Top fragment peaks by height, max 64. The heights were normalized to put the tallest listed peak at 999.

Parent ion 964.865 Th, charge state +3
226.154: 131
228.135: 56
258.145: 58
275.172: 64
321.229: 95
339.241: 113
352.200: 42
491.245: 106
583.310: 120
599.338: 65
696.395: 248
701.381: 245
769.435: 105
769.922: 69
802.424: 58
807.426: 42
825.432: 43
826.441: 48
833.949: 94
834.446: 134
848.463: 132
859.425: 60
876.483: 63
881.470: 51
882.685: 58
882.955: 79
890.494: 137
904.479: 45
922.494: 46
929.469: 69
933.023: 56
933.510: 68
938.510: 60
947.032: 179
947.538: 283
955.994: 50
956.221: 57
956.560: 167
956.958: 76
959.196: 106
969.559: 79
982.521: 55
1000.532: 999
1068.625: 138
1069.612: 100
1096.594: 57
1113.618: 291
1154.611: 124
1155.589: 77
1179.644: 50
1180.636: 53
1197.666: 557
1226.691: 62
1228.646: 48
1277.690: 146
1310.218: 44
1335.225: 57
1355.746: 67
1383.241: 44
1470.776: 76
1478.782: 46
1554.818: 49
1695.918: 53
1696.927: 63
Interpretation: KPLPD[-18.0106]HVSIVEPKDEILPTTPISEQK
How sure: medium, 75%
Lower-ranked matches: KPLPDHVS[-18.0106]IVEPKDEILPTTPISEQK (very low, 10%)
Too few site-determining ions to place the modification firmly.
Fragment annotation under the best match:
y9+	1000.532
b11+	1197.666
y10+	1113.618
b17++ M+1	947.538
internal PKDEIL	696.395
y6+	701.381
b17++	947.032
y23++	1277.690
b10+	1068.625
b16++	890.494
b15++ M+1	834.446
y15++	848.463
b2+	226.154
internal PKDEI	583.310
b3+	339.241
y4+	491.245
parent-NH3+++	959.196
b7+	769.435
b3-H2O+	321.229
b15++	833.949
b9+	969.559
y13+	1470.776
y12+	1355.746
b11++	599.338
y2+	275.172
y15+ M+1	1696.927
y11+	1226.691
b17-NH3++	938.510
y2-NH3+	258.145
y7+	802.424
b20++	1096.594
y9-H2O+	982.521
y21++	1180.636
y15+	1695.918
b16-H2O++	881.470
b11-H2O+	1179.644
y16-NH3++	904.479
b15-NH3++	825.432

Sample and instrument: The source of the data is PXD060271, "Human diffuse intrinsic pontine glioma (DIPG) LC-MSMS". The material is from Homo sapiens. The proteins were cleaved with trypsin. Fragment spectra were generated by HCD and measured on Q Exactive HF.